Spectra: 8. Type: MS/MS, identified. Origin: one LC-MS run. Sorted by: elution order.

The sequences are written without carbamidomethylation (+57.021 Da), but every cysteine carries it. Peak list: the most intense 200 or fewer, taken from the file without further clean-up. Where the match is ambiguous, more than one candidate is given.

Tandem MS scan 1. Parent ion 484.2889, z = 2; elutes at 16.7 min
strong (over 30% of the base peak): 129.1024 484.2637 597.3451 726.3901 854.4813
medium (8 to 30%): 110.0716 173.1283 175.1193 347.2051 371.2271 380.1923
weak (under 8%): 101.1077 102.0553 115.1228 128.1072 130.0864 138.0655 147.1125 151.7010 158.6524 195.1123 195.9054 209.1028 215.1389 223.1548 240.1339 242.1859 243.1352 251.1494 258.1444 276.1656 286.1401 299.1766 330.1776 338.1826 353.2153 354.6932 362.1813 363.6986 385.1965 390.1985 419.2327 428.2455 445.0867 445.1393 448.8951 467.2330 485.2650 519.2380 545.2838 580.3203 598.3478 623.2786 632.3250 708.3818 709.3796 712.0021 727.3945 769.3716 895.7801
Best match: IKELHATR
How sure: very high
Modifications: none | Theoretical neutral mass: 966.5611 Da | Intensity explained: 57% | Bonds covered: 6 of 7
Peaks accounted for:
* 726.3901 = y(6)
* 854.4813 = y(7)
* 597.3451 = y(5)
* 110.0716 = imm H
* 175.1193 = y(1)
* 347.2051 = y(3)
* 371.2271 = b(3)
* 380.1923 = int ELH
* 251.1494 = int LH
* 209.1028 = int HA
* 242.1859 = b(2)
* 240.1339 = int KE-H2O
* 223.1548 = int LH-CO
* 708.3818 = y(6)-H2O
* 419.2327 = y(7)-NH3++
* 362.1813 = int ELH-H2O
* 299.1766 = y(5)++
* 727.3945 = y(6) iso1
* 467.2330 = y(4)-NH3
* 258.1444 = int KE
* 354.6932 = y(6)-H2O++
* 580.3203 = y(5)-NH3
* 102.0553 = imm E
* 363.6986 = y(6)++
* 276.1656 = y(2)
* 353.2153 = b(3)-H2O
* 709.3796 = y(6)-H2O iso1
* 330.1776 = y(3)-NH3
* 101.1077 = imm K
* 215.1389 = int EL-CO
* 598.3478 = y(5) iso1
* 243.1352 = int EL
Further peaks fit a co-eluting peptide: TVHIENEK (2+, m/z 485.25): y(1) 147.1125, b(3) 338.1826, y(3) 390.1985, y(4) 519.2380, y(5) 632.3250

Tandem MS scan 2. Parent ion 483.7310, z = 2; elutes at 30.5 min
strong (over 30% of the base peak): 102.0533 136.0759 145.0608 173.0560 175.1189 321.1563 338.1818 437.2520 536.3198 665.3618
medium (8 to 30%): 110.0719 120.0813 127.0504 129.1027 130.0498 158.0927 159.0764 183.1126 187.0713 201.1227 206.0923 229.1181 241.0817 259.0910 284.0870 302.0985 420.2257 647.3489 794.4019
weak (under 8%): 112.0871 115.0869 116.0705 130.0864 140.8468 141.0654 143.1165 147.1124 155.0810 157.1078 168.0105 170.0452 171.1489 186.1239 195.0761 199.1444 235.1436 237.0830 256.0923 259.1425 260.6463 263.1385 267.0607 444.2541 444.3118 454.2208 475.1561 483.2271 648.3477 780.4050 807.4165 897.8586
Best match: DGEEVVYR
How sure: very high
Modifications: none | Theoretical neutral mass: 965.4454 Da | Intensity explained: 72% | Bonds covered: 6 of 7
Peaks accounted for:
* 665.3618 = y(5)
* 175.1189 = y(1)
* 536.3198 = y(4)
* 437.2520 = y(3)
* 338.1818 = y(2)
* 173.0560 = b(2)
* 136.0759 = imm Y
* 145.0608 = a(2)
* 321.1563 = y(2)-NH3
* 158.0927 = y(1)-NH3
* 302.0985 = b(3)
* 241.0817 = int EE-H2O
* 187.0713 = int GE
* 284.0870 = b(3)-H2O
* 159.0764 = int GE-CO
* 647.3489 = y(5)-H2O
* 201.1227 = int EV-CO
* 259.0910 = int EE
* 229.1181 = int EV
* 420.2257 = y(3)-NH3
* 794.4019 = y(6)
* 235.1436 = int VY-CO
* 112.0871 = imm R-NH3
* 648.3477 = y(5)-H2O iso1
* 157.1078 = y(1)-H2O
* 171.1489 = int VV-CO
* 263.1385 = int VY
* 199.1444 = int VV

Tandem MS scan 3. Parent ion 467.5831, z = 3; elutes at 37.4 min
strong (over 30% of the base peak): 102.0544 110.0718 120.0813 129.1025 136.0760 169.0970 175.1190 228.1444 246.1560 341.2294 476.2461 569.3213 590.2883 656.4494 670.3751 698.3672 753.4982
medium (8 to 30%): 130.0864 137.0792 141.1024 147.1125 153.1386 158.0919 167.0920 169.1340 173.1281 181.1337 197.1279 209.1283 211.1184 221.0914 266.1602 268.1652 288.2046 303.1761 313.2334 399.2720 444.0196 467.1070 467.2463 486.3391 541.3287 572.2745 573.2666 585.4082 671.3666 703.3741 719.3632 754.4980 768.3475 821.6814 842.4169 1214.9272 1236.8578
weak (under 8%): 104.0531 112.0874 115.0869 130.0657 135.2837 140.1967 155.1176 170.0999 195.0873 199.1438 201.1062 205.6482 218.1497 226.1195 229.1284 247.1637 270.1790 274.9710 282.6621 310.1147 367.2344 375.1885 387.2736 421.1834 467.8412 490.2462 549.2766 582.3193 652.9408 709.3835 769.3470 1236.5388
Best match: ARIPMELNTEAR
How sure: very high
Modifications: none | Theoretical neutral mass: 1399.7242 Da | Intensity explained: 39% | Bonds covered: 8 of 11
Peaks accounted for:
* 175.1190 = y(1)
* 698.3672 = b(6)
* 590.2883 = y(5)
* 341.2294 = b(3)
* 246.1560 = y(2)
* 670.3751 = a(6)
* 102.0544 = imm E
* 569.3213 = b(5)
* 476.2461 = y(4)
* 228.1444 = b(2)
* 211.1184 = b(2)-NH3
* 573.2666 = y(5)-NH3
* 541.3287 = a(5)
* 313.2334 = a(3)
* 158.0919 = y(1)-NH3
* 572.2745 = y(5)-H2O
* 703.3741 = y(6)
* 104.0531 = imm M
* 112.0874 = imm R-NH3
* 229.1284 = y(2)-NH3

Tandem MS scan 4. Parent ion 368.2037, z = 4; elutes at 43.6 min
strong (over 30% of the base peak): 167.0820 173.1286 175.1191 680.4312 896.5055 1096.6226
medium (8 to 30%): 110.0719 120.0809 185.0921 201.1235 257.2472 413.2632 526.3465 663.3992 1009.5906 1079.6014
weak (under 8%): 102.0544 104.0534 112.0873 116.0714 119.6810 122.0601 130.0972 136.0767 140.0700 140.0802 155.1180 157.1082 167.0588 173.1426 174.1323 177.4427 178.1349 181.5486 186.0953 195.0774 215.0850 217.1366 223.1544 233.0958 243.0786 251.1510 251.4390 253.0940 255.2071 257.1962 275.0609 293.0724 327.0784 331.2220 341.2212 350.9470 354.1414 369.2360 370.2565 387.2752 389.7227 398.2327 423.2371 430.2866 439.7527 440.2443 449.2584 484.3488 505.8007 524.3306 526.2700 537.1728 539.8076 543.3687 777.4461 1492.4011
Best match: EMLSLTDHLVRR
How sure: very high
Modifications: none | Theoretical neutral mass: 1468.7820 Da | Intensity explained: 71% | Bonds covered: 9 of 11
Peaks accounted for:
* 680.4312 = y(5)
* 896.5055 = y(7)
* 173.1286 = int LS-CO
* 1096.6226 = y(9)
* 175.1191 = y(1)
* 110.0719 = imm H
* 663.3992 = y(5)-NH3
* 526.3465 = y(4)-NH3
* 1009.5906 = y(8)
* 201.1235 = int LS
* 1079.6014 = y(9)-NH3
* 413.2632 = y(3)-NH3
* 112.0873 = imm R-NH3
* 104.0534 = imm M
* 440.2443 = y(7)-NH3++
* 398.2327 = y(6)++
* 777.4461 = y(6)-H2O
* 223.1544 = int HL-CO
* 354.1414 = int TDH
* 430.2866 = y(3)
* 233.0958 = a(2)
* 102.0544 = a(1)
* 439.7527 = y(7)-H2O++
* 251.1510 = int HL
* 157.1082 = y(1)-H2O
* 331.2220 = y(2)
* 539.8076 = y(9)-H2O++
* 253.0940 = int DH
* 543.3687 = y(4)
* 243.0786 = b(2)-H2O
* 174.1323 = int LS-CO iso1
* 389.7227 = y(6)-NH3++

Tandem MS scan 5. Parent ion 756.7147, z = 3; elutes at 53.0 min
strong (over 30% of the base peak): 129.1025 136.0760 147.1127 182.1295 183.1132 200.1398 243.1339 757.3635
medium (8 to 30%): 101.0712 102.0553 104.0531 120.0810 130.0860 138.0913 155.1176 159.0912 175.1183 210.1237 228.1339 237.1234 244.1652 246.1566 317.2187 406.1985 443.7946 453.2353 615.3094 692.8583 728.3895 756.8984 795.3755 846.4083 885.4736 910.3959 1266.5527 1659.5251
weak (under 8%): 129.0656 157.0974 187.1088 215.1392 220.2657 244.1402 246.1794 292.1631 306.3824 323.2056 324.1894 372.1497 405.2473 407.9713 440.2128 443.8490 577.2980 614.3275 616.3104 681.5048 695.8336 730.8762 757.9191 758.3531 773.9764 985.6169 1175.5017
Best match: QVIEYLKQENIDAM[Oxidation]MEAVK
How sure: high
Modifications: oxidation on M14 | Theoretical neutral mass: 2267.1178 Da | Intensity explained: 57% | Bonds covered: 8 of 18
Peaks accounted for:
* 129.1025 = y(1)-H2O
* 200.1398 = a(2)
* 136.0760 = imm Y
* 243.1339 = int IE
* 147.1127 = y(1)
* 210.1237 = b(2)-H2O
* 228.1339 = b(2)
* 130.0860 = y(1)-NH3
* 102.0553 = imm E
* 101.0712 = a(1)
* 615.3094 = b(5)-H2O
* 104.0531 = imm M
* 846.4083 = b(14)++
* 453.2353 = b(4)-NH3
* 317.2187 = y(3)
* 1266.5527 = y(11)
* 910.3959 = y(8)
* 728.3895 = b(6)-H2O
* 795.3755 = y(7)
* 324.1894 = b(3)-NH3
* 577.2980 = y(5)
* 246.1794 = y(2)
* 405.2473 = int YLK
* 215.1392 = int IE-CO
* 614.3275 = b(10)-H2O++
* 323.2056 = b(3)-H2O
* 372.1497 = int QEN
* 616.3104 = b(5)-H2O iso1
* 244.1402 = int IE iso1

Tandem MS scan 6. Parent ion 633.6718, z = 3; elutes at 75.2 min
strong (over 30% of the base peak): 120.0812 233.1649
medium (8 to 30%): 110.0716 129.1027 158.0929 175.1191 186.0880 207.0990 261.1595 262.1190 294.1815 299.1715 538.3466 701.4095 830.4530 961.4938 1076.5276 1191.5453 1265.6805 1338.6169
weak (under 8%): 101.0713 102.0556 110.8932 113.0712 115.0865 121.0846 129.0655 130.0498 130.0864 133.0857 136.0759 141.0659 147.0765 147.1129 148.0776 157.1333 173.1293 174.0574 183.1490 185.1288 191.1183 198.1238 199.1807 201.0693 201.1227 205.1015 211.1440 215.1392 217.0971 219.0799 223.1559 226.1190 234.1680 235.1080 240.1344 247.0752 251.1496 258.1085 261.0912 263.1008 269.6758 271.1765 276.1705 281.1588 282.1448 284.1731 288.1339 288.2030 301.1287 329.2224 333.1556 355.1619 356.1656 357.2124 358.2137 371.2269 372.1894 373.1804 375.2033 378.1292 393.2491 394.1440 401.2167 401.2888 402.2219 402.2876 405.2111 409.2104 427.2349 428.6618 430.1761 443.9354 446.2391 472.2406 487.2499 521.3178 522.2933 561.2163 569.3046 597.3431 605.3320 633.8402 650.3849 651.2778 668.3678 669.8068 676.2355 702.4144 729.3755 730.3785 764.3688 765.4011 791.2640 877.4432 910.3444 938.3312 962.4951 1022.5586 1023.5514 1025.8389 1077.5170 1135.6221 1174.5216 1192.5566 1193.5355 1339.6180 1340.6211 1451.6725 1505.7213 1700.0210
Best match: MDFKELIGSLDKLDFK
How sure: very high
Modifications: none | Theoretical neutral mass: 1897.9859 Da | Intensity explained: 32% | Bonds covered: 11 of 15
Peaks accounted for:
* 120.0812 = imm F
* 129.1027 = y(1)-H2O
* 294.1815 = y(2)
* 147.1129 = y(1)
* 1022.5586 = y(9)
* 247.0752 = b(2)
* 130.0864 = y(1)-NH3
* 219.0799 = a(2)
* 765.4011 = y(6)
* 276.1705 = y(2)-H2O
* 650.3849 = y(5)
* 651.2778 = b(5)
* 357.2124 = int LDK
* 764.3688 = b(6)
* 409.2104 = y(3)
* 877.4432 = b(7)
* 472.2406 = int DKLD
* 405.2111 = int FKE
* 1135.6221 = y(10)
* 394.1440 = b(3)
* 102.0556 = imm E
* 522.2933 = y(4)
* 358.2137 = int LDK iso1
* 371.2269 = int KEL
* 121.0846 = imm F iso1
Further peaks fit a co-eluting peptide: LFNALFDDMEYHILR (3+, m/z 632.98): y(1) 175.1191, b(2) 261.1595, y(2) 288.2030, b(3) 375.2033, y(3) 401.2888, b(4) 446.2391, y(4) 538.3466, y(5) 701.4095, y(6) 830.4530, y(7) 961.4938, y(8) 1076.5276, y(9) 1191.5453, y(10) 1338.6169

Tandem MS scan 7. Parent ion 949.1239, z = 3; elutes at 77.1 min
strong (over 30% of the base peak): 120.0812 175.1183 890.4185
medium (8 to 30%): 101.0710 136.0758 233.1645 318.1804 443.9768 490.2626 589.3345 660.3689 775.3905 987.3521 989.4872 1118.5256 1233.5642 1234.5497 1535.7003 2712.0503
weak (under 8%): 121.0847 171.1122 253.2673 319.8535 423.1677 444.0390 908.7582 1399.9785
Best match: GLFLDSVYLQQNSFDEVDDAVSVER
How sure: high
Modifications: none | Theoretical neutral mass: 2844.3454 Da | Intensity explained: 75% | Bonds covered: 11 of 24
Peaks accounted for:
* 120.0812 = imm F
* 890.4185 = y(8)
* 175.1183 = y(1)
* 660.3689 = y(6)
* 490.2626 = y(4)
* 136.0758 = imm Y
* 775.3905 = y(7)
* 1118.5256 = y(10)
* 318.1804 = b(3)
* 589.3345 = y(5)
* 1233.5642 = y(11)
* 989.4872 = y(9)
* 101.0710 = imm Q
* 171.1122 = b(2)
* 121.0847 = imm F iso1

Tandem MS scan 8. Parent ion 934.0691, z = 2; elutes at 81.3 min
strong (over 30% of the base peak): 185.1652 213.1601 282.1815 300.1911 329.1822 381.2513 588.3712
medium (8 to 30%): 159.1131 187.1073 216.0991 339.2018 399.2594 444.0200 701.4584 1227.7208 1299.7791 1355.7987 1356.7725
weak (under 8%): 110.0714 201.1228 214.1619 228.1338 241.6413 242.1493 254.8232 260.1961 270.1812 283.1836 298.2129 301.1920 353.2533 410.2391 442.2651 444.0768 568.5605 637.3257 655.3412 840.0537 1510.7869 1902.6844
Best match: VISVLGAGGDALLLTNLIK
How sure: high
Modifications: none | Theoretical neutral mass: 1866.1190 Da | Intensity explained: 81% | Bonds covered: 8 of 18
Peaks accounted for:
* 282.1815 = b(3)-H2O
* 185.1652 = a(2)
* 213.1601 = b(2)
* 300.1911 = b(3)
* 381.2513 = b(4)-H2O
* 329.1822 = int LTN
* 588.3712 = y(5)
* 187.1073 = int SV
* 159.1131 = int SV-CO
* 1355.7987 = y(14)
* 1227.7208 = y(12)
* 216.0991 = int TN
* 399.2594 = b(4)
* 701.4584 = y(6)
* 260.1961 = y(2)
* 242.1493 = int LGA
* 442.2651 = int LLTN
* 228.1338 = int NL
* 270.1812 = int VLG
* 298.2129 = int ALL
* 201.1228 = int IS
* 301.1920 = b(3) iso1
* 283.1836 = b(3)-H2O iso1
* 214.1619 = b(2) iso1

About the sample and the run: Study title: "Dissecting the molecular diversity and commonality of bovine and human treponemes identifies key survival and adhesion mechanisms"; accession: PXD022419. The sample: material: cell pellet. Digestion enzyme: trypsin. Instrument = Q Exactive.